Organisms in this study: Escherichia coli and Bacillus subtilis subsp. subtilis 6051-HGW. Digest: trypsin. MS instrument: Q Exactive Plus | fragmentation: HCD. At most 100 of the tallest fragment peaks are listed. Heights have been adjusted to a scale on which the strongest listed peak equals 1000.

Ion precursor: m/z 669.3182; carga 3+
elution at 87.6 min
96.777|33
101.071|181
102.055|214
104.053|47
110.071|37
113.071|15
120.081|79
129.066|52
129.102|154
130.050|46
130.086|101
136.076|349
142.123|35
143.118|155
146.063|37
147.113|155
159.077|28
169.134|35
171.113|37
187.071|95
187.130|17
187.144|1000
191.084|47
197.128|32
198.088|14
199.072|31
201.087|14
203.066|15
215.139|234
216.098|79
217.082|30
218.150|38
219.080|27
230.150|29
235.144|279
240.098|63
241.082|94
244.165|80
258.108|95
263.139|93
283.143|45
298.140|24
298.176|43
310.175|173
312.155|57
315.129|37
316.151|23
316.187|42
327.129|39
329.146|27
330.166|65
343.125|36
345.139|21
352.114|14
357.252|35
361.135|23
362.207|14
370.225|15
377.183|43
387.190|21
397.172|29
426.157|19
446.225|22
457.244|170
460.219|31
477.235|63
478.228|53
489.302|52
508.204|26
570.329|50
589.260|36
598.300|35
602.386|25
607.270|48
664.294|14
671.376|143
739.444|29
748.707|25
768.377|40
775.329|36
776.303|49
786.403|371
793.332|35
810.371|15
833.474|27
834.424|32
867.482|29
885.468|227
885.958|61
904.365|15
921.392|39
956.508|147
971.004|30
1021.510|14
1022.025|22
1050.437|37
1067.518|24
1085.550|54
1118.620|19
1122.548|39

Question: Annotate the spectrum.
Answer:
- y1, 147.11
- y2, 310.18
- y3, 457.24
- y4, 570.33
- y5, 671.38
- y6, 786.40
- y7, 885.47
- y8, 956.51
- y9, 1085.55
- b2, 263.14
- b3, 377.18
- b4, 478.23
- b5, 607.27
- b6, 664.29
- b7, 793.33
- b8, 921.39
- b9, 1050.44
- y1-H2O, 129.10
- y1-NH3, 130.09
- y10-H2O^2, 598.30
- b4-H2O, 460.22
- b5-H2O, 589.26
- b7-H2O, 775.33
- b7-NH3, 776.30
- b8-NH3, 904.37
- a2, 235.14
- int VDT-H2O, 298.14
- int DTL-H2O, 312.16
- int GEQ, 315.13
- int VDT, 316.15
- int NTE-H2O, 327.13
- int QEA, 329.15
- int DTL, 330.17
- int NTE, 345.14
- int TLF, 362.21
- int AVDT, 387.19
- int DTLF, 477.24
- immonium Q, 101.07
- immonium E, 102.06
- immonium F, 120.08
- immonium Y, 136.08

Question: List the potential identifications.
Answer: YVNTEGEQEAVDTLFYK
Reliability: near certain
Alternative assignments: none found
Probable second peptide in the scan: TLTISDTGIGMTKDELEQHLGTIAK (4+), giving b2 215.14, y2 218.15, b3 316.19, y5 489.30, y6 602.39, y7 739.44